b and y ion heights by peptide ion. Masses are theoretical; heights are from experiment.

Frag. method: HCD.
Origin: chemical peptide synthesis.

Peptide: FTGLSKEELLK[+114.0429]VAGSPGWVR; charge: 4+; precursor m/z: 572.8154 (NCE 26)
175.119 40 y1
249.123 509 b2
274.187 50 y2
306.145 30 b3
307.674 999 y5^2
351.190 90 y6^2
415.219 10 y8^2
419.229 50 b4
446.724 30 b8^2
454.254 20 b11^3
460.267 100 y3
464.754 30 y9^2
466.273 10 y12^3
487.277 20 b12^3
503.266 50 b9^2
506.261 20 b5
510.956 20 b13^3
517.288 260 y4
529.963 20 b14^3
558.974 60 b15^3
559.808 30 b10^2
585.823 230 y10^2
614.341 829 y5
624.011 60 y16^3
634.356 30 b6
642.365 220 y11^2
661.706 50 y17^3
672.358 70 b18^3
680.713 899 y18^3
698.907 40 y12^2
701.373 130 y6
714.395 430 y19^3
730.411 40 b12^2
758.394 559 y7
763.398 50 b7
765.930 40 b13^2
794.441 50 b14^2
827.949 20 y14^2
829.432 500 y8
837.957 130 b15^2
892.441 70 b8
928.500 180 y9
935.513 30 y16^2
1005.525 90 b9
1118.609 80 b10

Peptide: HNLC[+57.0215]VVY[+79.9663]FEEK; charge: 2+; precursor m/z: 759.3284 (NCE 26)
147.113 250 y1
252.109 999 b2
276.155 390 y2
365.193 450 b3
405.198 60 y3
525.224 200 b4
552.266 190 y4
624.292 230 b5
690.799 60 y10^2
723.361 430 b6
795.296 340 y5
894.365 370 y6
966.390 240 b7
993.433 360 y7
1113.459 100 b8
1153.464 739 y8
1242.501 450 b9
1266.548 889 y9
1371.544 260 b10
1380.591 430 y10

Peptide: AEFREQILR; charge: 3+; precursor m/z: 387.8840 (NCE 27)
175.119 50 y1
201.087 80 b2
288.203 50 y2
401.287 40 y3
407.748 50 y6^2
481.283 999 y7^2
529.346 20 y4
545.804 360 y8^2
658.388 30 y5
761.358 10 b6